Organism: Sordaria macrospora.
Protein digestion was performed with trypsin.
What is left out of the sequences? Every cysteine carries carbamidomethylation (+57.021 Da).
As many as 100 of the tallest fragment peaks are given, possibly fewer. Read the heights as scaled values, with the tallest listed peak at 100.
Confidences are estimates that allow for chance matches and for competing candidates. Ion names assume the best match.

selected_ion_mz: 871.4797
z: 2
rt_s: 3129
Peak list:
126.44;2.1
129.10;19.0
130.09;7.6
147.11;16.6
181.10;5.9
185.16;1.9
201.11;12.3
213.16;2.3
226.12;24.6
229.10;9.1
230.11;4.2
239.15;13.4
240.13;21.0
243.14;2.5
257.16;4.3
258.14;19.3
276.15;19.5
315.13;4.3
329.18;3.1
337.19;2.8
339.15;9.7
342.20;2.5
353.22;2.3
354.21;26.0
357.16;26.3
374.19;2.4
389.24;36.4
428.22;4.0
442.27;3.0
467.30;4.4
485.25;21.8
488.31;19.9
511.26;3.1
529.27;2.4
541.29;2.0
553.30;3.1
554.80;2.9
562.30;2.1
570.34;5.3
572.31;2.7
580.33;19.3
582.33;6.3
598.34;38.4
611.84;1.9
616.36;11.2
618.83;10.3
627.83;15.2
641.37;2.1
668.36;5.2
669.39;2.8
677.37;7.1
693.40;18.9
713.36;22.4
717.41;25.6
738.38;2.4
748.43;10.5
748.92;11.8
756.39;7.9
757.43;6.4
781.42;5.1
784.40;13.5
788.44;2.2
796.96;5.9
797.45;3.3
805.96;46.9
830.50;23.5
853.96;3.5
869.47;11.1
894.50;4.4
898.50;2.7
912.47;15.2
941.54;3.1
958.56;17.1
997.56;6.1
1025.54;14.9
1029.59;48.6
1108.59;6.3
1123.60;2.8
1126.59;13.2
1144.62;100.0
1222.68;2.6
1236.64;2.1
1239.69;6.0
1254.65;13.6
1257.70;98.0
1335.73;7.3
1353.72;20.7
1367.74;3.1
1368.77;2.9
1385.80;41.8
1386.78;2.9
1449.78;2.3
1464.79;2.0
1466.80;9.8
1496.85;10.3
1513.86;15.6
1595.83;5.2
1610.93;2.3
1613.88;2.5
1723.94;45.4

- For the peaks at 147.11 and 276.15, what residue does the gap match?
  Peak-to-peak difference 129.04; matches glutamate (E), residue mass 129.04.

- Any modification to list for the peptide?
  No, there is none to report.

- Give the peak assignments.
  147.11 -> y(1) +K, 276.15 -> y(2) +E, 389.24 -> y(3) +L, 488.31 -> y(4) +V, 616.36 -> y(5) +Q, 717.41 -> y(6) +T, 830.50 -> y(7) +L, 958.56 -> y(8) +Q, 1029.59 -> y(9) +A, 1144.62 -> y(10) +D, 1257.70 -> y(11) +L, 1385.80 -> y(12) +K, 693.40 -> y(12)^2, 1513.86 -> y(13) +Q, 757.43 -> y(13)^2, 805.96 -> y(14)^2 +P, 229.10 -> b(2) +MP, 357.16 -> b(3) +Q, 485.25 -> b(4) +K, 598.34 -> b(5) +L, 713.36 -> b(6) +D, 784.40 -> b(7) +A, 912.47 -> b(8) +Q, 1025.54 -> b(9) +L, 1126.59 -> b(10) +T, 1254.65 -> b(11) +Q, 627.83 -> b(11)^2, 1353.72 -> b(12) +V, 677.37 -> b(12)^2, 1466.80 -> b(13) +L, 1595.83 -> b(14) +E, 129.10 -> y(1)-H2O, 130.09 -> y(1)-NH3, 258.14 -> y(2)-H2O, 1239.69 -> y(11)-H2O, 1368.77 -> y(12)-NH3, 748.43 -> y(13)-H2O^2, 748.92 -> y(13)-NH3^2, 796.96 -> y(14)-H2O^2, 797.45 -> y(14)-NH3^2, 339.15 -> b(3)-H2O, 580.33 -> b(5)-H2O, 1108.59 -> b(10)-H2O, 554.80 -> b(10)-H2O^2, 1236.64 -> b(11)-H2O, 618.83 -> b(11)-H2O^2, 668.36 -> b(12)-H2O^2, 1449.78 -> b(13)-NH3, 201.11 -> a(2), 570.34 -> a(5), 185.16 -> internal VL-CO, 213.16 -> internal VL, 226.12 -> internal PQ, 230.11 -> internal TQ, 243.14 -> internal LE, 257.16 -> internal QK, 315.13 -> internal DAQ, 329.18 -> internal TQV, 342.20 -> internal VLE, 354.21 -> internal PQK, 428.22 -> internal LDAQ, 582.33 -> internal PQKLD

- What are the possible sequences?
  {"MPQKLDAQLTQVLEK": "99%"}

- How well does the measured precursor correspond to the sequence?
  Theoretical m/z 871.4795; mass error +0.3 ppm.

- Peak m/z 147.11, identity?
  The m/z 147.11 peak is y(1), meaning the last residue (K), charge 1+.

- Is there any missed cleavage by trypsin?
  No cut occurred after K4, so the count is 1.